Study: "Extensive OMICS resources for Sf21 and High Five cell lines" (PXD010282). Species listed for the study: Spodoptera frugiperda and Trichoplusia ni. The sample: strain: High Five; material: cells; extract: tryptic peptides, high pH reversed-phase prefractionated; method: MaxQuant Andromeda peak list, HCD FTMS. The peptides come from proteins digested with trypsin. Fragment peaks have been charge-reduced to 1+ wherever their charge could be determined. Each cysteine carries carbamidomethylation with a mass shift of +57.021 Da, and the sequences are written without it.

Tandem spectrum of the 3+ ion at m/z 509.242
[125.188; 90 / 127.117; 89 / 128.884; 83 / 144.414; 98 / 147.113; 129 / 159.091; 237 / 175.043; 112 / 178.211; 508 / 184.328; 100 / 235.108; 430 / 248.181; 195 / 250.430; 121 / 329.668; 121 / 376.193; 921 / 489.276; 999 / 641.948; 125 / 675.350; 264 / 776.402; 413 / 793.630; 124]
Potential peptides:
#1 DFENLMTWLSNR - 90%
Modified residues: none | Matched intensity: 66% | Order not shown by the fragments: D1-M6, S10-R12
Peak identities: 159.091 [imm. W], 235.108 [a2+], 329.668 [y5-NH3++], 376.193 [y3+], 489.276 [y4+], 675.350 [y5+], 776.402 [y6+]